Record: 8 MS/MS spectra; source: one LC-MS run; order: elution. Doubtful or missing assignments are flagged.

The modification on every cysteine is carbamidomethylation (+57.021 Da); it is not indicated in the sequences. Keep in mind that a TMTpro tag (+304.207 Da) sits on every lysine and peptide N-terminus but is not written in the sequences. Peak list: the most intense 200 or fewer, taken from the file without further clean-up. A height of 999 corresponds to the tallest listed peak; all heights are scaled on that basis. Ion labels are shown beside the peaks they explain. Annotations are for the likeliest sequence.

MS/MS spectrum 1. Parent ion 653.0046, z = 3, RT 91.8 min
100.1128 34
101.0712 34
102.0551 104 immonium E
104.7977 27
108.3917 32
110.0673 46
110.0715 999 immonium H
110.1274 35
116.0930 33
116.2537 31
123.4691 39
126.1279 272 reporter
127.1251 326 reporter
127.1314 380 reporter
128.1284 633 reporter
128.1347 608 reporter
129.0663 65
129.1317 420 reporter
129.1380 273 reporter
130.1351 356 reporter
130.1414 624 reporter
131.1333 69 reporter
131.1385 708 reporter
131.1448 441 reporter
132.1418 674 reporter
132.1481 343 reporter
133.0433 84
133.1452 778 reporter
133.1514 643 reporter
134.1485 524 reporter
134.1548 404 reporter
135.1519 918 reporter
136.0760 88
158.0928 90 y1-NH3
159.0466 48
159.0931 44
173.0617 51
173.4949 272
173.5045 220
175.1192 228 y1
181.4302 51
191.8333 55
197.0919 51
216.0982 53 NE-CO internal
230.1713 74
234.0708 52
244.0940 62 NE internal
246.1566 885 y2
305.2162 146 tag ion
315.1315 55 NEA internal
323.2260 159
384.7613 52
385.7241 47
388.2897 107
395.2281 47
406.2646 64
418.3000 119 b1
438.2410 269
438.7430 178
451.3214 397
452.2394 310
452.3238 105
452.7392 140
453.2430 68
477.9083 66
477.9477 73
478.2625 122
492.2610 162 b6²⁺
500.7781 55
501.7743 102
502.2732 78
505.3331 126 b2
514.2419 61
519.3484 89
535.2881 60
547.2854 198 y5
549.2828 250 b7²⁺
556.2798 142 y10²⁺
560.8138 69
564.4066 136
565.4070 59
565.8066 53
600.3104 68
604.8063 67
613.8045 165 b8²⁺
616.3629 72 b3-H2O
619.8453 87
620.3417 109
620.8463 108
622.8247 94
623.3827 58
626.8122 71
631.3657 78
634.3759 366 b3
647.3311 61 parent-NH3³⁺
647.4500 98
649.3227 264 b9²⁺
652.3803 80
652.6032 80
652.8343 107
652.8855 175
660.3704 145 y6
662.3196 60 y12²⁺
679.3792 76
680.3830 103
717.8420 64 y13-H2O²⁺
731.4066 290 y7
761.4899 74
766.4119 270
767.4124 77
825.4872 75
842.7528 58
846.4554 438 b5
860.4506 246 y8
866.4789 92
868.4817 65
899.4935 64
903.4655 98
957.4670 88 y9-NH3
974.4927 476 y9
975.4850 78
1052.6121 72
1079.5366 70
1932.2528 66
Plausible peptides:
1. LSEPDHNEALSVDAR (99%)
Elemental formula: C76[13C]7H134N22[15N]2O30
Mass error: +2.4 ppm
Matched intensity: 69%
From protein: DNA topoisomerase 3-beta-1 (Top3b, Q9Z321)
Taxon: Mus musculus
Order taken from the database: P4-D5, S11-D13

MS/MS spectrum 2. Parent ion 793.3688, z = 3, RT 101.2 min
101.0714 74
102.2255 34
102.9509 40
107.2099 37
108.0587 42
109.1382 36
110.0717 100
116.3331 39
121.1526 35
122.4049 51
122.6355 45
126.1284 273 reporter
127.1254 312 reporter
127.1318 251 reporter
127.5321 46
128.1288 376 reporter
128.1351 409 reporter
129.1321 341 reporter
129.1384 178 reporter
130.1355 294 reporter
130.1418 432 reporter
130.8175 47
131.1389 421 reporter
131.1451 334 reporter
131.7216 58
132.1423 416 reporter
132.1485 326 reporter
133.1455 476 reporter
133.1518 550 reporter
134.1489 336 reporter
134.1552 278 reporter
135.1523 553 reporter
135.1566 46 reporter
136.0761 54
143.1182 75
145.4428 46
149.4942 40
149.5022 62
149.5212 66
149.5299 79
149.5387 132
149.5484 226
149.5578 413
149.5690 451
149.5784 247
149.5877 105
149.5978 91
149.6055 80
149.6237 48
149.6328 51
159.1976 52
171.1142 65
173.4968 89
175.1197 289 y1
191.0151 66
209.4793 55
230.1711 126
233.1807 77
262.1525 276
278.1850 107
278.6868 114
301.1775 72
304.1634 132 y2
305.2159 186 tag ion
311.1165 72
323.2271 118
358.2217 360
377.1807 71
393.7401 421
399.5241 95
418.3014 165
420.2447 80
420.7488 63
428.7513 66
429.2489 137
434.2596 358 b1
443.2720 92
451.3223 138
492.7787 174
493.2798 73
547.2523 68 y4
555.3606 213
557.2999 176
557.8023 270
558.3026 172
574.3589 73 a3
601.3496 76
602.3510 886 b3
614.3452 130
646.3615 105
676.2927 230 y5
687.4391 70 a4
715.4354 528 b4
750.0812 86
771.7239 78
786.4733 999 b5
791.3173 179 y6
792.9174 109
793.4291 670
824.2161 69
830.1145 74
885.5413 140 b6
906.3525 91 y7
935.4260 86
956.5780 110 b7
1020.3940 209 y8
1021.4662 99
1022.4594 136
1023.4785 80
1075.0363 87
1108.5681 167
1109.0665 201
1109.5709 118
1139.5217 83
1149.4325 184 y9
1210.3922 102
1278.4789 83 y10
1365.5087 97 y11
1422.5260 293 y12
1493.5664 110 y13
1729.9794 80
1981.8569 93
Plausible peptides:
1. EPALAVAGSEENDDENEER (99%)
Elemental formula: C90[13C]7H153N25[15N]2O42
Mass error: +0.2 ppm
Matched intensity: 55%
From protein: Peptidylprolyl isomerase domain and WD repeat-containing protein 1 (Ppwd1, Q8CEC6)
Taxon: Mus musculus
Order taken from the database: P2-A3, N16-E17

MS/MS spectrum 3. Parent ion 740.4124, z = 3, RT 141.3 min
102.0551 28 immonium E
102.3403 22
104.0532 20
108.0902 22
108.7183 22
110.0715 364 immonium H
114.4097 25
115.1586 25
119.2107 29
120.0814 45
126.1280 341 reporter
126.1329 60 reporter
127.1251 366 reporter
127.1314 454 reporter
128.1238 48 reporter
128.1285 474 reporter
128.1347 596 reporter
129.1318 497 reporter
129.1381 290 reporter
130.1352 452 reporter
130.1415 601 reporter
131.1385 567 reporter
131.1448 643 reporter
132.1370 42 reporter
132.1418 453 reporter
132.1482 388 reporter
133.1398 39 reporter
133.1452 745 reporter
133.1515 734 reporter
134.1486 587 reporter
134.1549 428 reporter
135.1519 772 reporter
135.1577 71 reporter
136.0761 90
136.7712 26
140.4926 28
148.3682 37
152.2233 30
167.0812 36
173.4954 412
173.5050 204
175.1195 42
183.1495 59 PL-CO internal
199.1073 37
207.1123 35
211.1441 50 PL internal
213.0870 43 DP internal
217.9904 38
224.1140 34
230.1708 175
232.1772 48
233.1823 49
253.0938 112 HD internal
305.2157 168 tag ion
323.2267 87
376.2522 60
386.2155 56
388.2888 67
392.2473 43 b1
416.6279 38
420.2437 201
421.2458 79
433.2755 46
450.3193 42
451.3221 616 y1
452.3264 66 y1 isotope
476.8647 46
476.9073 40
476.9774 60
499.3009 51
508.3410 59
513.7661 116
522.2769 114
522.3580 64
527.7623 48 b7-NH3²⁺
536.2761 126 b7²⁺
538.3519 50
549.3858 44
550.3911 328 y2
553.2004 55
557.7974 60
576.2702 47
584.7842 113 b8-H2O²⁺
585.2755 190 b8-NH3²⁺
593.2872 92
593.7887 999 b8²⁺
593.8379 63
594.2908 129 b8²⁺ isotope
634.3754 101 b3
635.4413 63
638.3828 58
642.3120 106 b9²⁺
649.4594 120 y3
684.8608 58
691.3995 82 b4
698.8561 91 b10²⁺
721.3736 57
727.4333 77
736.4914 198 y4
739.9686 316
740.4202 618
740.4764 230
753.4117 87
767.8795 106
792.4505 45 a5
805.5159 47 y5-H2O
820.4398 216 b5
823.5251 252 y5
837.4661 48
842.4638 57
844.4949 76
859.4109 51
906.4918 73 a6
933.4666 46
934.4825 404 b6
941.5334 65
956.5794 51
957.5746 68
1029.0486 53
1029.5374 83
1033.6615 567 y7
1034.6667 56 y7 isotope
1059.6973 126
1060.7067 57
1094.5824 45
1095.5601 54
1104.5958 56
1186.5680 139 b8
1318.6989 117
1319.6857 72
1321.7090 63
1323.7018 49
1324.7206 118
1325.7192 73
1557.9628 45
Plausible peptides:
1. SLEGENHDPLSSVVK (99%)
Elemental formula: C84[13C]14H161N21[15N]4O32
Mass error: +2.8 ppm
Matched intensity: 71%
From protein: Nestin (Nes, Q6P5H2)
Taxon: Mus musculus
Order taken from the database: L2-E3

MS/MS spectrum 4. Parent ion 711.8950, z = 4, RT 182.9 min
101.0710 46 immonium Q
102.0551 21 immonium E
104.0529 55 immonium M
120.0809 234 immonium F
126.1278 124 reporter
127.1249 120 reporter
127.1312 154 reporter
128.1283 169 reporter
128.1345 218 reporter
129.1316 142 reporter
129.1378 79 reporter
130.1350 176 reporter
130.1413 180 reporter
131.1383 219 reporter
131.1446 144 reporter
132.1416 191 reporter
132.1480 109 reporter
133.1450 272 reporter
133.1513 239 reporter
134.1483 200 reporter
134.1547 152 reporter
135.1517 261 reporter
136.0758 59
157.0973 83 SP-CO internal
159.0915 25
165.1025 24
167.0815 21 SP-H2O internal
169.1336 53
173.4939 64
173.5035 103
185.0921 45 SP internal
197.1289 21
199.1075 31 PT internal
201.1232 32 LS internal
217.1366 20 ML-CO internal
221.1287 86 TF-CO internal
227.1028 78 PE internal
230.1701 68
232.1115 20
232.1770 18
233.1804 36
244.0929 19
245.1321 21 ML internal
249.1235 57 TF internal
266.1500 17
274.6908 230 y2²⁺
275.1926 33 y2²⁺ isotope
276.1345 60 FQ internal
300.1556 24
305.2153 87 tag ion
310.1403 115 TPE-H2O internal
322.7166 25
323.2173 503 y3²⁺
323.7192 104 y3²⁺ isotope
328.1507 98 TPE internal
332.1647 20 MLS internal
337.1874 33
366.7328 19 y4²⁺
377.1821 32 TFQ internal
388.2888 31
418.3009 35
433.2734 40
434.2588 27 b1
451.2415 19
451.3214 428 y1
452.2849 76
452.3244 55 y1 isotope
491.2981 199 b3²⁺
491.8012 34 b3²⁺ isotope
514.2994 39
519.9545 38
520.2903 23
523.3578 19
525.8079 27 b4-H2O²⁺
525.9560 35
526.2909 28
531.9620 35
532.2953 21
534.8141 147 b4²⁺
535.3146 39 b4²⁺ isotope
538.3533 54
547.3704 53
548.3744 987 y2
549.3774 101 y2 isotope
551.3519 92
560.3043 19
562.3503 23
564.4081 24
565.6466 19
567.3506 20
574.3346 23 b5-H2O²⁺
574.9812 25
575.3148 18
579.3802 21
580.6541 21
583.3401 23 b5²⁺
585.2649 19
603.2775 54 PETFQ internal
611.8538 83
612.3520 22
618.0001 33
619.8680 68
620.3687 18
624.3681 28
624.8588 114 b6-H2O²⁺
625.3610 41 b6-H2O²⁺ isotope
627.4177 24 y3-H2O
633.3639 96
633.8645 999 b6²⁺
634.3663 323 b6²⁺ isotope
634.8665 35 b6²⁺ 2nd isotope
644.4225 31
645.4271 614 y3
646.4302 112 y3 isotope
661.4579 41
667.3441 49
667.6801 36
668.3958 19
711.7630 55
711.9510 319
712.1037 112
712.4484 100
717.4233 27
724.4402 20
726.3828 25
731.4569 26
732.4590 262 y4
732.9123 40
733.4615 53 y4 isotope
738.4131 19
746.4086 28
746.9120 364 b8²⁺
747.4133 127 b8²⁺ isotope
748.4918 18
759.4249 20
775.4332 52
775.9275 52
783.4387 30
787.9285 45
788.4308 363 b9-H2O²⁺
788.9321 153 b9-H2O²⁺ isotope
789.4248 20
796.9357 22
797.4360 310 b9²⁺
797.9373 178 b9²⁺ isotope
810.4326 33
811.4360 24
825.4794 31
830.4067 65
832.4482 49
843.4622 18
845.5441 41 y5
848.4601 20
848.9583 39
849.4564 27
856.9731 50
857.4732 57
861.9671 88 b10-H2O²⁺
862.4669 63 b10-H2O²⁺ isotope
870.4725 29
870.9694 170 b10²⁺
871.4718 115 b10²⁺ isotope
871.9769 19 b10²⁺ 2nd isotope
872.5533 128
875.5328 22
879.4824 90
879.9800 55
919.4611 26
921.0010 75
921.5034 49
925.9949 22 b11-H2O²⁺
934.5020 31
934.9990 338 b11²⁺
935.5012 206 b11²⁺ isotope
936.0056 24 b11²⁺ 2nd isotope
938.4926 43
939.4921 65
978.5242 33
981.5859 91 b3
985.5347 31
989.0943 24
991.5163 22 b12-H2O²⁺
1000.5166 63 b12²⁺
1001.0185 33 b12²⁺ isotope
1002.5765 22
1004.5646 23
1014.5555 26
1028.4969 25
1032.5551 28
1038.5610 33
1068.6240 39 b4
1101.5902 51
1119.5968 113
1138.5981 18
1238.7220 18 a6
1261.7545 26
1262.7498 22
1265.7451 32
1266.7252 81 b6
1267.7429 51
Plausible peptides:
1. EKDSPTPETFQMLSPPK (99%)
Elemental formula: C109[13C]21H209N23[15N]6O38S
Mass error: -1.8 ppm
Matched intensity: 74%
From protein: procollagen-lysine 5-dioxygenase (Plod2, E9Q718)
Taxon: Mus musculus
Order taken from the database: K2-D3, P7-E8

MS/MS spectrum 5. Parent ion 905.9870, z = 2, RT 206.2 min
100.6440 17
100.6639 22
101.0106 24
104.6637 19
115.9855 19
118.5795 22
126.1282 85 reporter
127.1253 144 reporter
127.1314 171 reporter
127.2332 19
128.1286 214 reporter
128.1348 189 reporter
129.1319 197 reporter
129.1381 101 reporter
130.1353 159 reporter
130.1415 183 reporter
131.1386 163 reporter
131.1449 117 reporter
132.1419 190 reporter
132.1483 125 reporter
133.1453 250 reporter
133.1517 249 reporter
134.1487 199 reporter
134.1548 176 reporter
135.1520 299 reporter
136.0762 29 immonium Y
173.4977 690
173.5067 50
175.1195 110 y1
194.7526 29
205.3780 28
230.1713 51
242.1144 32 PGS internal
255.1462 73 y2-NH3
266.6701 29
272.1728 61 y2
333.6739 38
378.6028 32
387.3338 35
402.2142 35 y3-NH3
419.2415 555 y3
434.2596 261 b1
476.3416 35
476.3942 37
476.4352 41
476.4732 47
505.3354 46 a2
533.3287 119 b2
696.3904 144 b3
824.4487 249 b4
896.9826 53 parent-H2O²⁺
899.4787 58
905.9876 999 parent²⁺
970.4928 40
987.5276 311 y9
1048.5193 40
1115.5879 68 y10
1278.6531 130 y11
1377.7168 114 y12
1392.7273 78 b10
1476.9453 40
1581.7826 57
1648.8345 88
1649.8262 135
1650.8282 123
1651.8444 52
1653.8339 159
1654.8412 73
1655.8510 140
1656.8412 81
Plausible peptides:
1. EVYQPGSVLDFPR (99%)
Elemental formula: C77[13C]7H128N18[15N]2O24
Mass error: +0.5 ppm
Matched intensity: 74%
From protein: Guanine nucleotide-binding protein-like 1 (Gnl1, P36916)
Taxon: Mus musculus
Order taken from the database: P5-D10

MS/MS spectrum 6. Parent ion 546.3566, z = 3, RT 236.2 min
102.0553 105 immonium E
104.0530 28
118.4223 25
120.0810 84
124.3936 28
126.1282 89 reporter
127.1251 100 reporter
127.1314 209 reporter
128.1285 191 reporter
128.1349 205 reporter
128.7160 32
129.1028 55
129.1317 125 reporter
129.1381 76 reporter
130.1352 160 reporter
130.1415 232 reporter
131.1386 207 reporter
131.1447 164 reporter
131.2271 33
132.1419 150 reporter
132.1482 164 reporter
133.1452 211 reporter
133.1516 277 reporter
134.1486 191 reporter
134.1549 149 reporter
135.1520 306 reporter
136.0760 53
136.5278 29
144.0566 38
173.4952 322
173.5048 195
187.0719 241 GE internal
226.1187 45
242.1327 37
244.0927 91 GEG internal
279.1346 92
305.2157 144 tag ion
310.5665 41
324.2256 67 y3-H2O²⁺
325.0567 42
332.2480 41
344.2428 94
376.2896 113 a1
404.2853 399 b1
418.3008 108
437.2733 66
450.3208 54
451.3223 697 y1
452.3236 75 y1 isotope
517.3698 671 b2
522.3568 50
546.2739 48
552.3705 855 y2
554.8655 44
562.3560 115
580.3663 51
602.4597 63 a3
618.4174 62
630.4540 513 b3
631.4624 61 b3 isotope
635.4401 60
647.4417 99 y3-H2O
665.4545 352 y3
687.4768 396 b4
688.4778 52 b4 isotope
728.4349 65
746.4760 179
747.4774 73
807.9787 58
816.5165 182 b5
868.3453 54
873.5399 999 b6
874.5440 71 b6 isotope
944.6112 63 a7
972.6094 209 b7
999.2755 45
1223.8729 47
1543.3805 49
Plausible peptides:
1. VLLGEGVLTK (85%)
2. VLIGEGVLTK (10%)
These differ only by I and L, which have the same mass.
Elemental formula: C63[13C]14H135N13[15N]4O20
Mass error: +3.6 ppm
Matched intensity: 79%
Order taken from the database: none

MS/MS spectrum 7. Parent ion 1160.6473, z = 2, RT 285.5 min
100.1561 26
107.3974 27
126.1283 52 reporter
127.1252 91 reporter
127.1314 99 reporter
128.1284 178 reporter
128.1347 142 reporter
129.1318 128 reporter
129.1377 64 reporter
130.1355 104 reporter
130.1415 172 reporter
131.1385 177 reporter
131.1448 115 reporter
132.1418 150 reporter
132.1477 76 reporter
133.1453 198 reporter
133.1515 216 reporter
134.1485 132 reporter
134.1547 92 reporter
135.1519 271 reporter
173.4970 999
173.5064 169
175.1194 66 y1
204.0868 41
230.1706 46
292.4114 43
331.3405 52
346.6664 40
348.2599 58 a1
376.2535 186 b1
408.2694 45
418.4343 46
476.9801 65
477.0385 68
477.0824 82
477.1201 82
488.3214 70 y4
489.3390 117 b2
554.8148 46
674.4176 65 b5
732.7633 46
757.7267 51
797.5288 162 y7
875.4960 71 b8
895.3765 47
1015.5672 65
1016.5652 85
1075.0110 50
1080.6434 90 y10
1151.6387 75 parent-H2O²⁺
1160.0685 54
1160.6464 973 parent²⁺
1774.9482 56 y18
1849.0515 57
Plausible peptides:
1. ALGGASGGYTTGPEPLVSLLR (90%)
Elemental formula: C97[13C]7H171N25[15N]2O32
Mass error: +1.8 ppm
Matched intensity: 66%
From protein: 2-amino-3-ketobutyrate coenzyme A ligase, mitochondrial (Gcat, O88986)
Taxon: Mus musculus
Order taken from the database: G4-A5, S6-G8, Y9-T11, G12-E14, P15-V17, S18-L20

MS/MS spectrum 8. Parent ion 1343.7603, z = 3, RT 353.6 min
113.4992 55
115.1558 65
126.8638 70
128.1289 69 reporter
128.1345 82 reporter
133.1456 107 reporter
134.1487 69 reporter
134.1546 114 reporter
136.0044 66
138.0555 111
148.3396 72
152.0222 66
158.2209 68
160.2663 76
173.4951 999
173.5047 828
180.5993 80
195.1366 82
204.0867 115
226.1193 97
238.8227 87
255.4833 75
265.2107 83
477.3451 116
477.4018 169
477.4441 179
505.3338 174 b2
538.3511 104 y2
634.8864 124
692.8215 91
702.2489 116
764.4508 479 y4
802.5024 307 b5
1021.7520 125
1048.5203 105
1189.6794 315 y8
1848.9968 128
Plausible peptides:
1. SLPSLPQQLIQPLTTYVSGGVQEVPLSQPESK (60%)

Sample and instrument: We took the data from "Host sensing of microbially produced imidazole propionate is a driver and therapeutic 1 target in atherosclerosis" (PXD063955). Species of origin: Mus musculus. The protease used was trypsin. Acquired on Orbitrap Fusion with HCD.